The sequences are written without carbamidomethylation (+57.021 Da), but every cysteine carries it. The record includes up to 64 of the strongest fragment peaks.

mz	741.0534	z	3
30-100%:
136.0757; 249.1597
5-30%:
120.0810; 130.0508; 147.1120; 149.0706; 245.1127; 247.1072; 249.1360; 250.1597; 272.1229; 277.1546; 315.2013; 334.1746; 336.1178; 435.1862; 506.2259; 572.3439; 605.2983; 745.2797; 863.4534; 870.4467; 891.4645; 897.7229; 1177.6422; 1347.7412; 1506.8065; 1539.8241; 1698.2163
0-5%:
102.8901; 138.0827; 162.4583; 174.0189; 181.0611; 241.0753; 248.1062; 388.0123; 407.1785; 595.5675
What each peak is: y1 +K 147.1120; y3 +PA 315.2013; y5 +KE 572.3439; y10 1177.6422; y12 +AV 1347.7412; y16^2+ 891.4645; b2 +LY 277.1546; a2 249.1597; internal-GDV 272.1229; internal-VYA 334.1746; internal-YGD 336.1178; internal-YGDV 435.1862; immonium Y 136.0757
Putative peptide: LYYGDVYAVYTDILKEPAK
Est. probability: 0.90
PTMs: none
Calculated monoisotopic mass: 2220.1354 Da
Cleavages seen: 7 of 18
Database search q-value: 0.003

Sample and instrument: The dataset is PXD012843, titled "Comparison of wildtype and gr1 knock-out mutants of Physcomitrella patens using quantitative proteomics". Taxonomy: Physcomitrium patens. Recorded for this sample: material: protonema; treatment: high light; time: 1 h; mixed genotypes: wild type background (plastid roGFP2 sensor line) and gr1 knockout. The sample was digested using trypsin. The instrument in this experiment was Q Exactive; ions were fragmented by HCD.